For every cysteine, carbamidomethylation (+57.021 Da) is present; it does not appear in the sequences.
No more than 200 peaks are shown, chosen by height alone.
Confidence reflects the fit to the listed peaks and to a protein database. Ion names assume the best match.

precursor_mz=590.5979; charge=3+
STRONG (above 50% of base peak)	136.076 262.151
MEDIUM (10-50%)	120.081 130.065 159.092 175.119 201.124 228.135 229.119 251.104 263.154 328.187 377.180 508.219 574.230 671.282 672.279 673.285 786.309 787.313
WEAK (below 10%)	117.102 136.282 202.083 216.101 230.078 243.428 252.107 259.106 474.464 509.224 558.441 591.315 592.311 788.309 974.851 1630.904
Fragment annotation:
175.12  y1 +R
262.15  y2 +S
377.18  y3 +D
508.22  y4 +M
671.28  y5 +Y
786.31  y6 +D
229.12  b2 +LD
328.19  b3 +V
201.12  a2
202.08  internal-ND-CO
228.14  internal-VQ
230.08  internal-ND
136.08  Imm-Y
159.09  Imm-W
263.15  y2 13C
509.22  y4 13C
Candidates, best first:
#1 LDVQWNDLDYMDSR (99%)
Monoisotopic mass: 1768.7726 Da
Matched intensity: 67%
Cleavages seen: 8 of 13
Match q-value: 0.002
Protein match: Lysosomal alpha-glucosidase (GAA, P10253)
Taxon: Homo sapiens
Neutral mass: 1768.772 Da
Stretches of unproven order: L1-D2, Q4-L8

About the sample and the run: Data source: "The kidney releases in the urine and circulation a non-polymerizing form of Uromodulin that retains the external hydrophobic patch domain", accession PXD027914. Taxon: Homo sapiens. Sample conditions: material: urine; method: Orbitrap Exploris 480, FAIMS 3 compensation voltages, 180 min gradient. enzyme=trypsin. Peptide fragmentation: HCD.